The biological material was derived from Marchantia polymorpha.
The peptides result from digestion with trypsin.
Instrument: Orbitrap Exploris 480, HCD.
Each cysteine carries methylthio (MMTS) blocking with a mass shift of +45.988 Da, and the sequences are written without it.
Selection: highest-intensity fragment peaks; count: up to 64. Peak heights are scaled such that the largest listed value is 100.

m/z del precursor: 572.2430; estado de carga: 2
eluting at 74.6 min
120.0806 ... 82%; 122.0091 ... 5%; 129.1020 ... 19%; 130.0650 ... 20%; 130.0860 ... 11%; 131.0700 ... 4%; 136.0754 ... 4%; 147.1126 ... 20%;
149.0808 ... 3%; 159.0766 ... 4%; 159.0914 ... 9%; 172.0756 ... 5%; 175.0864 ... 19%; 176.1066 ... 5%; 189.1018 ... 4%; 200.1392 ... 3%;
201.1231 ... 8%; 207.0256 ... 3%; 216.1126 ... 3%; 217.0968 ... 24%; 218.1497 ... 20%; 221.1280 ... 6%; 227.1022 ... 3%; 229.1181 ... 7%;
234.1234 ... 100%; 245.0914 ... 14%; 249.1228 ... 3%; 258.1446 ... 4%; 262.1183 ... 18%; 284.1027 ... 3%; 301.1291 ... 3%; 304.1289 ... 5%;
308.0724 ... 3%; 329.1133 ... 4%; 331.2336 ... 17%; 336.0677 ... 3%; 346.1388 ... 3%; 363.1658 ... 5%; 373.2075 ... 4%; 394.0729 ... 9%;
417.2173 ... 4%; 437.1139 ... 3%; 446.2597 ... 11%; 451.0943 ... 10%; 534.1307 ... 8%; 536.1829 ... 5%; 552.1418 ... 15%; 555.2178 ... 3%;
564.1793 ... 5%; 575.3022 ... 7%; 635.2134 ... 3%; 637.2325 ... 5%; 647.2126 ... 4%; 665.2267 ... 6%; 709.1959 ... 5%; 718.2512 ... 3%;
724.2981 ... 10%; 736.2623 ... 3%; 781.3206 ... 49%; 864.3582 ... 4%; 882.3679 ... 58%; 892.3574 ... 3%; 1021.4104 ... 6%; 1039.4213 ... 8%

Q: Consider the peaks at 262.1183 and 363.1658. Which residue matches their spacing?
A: Measured gap 101.0475 versus residue mass 101.0477: a match to threonine (T).

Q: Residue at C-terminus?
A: K (lysine).

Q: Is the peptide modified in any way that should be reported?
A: No, none.

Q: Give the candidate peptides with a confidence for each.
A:
- NFTGCEDLAK	near certain, 99%

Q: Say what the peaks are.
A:
ion	m/z
immonium F	120.08
y1-H2O	129.10
y1-NH3	130.09
y1	147.11
internal-TG	159.08
y2-H2O	200.14
y2-NH3	201.12
internal-GC	207.03
y2	218.15
internal-FT-CO	221.13
internal-DL	229.12
a2	234.12
b2-NH3	245.09
internal-FT	249.12
b2	262.12
internal-TGC	308.07
y3	331.23
internal-GCE	336.07
b3-NH3	346.14
b3	363.17
internal-CED	394.07
internal-TGCE	437.11
y4	446.26
internal-GCED	451.09
y5	575.30
y6	724.30
y7	781.32
y8-H2O	864.36
y8	882.37

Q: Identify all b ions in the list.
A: b2 and b3.

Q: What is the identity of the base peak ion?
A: m/z 234.1234: a2, the first 2 residues (NF), charge 1+, minus CO.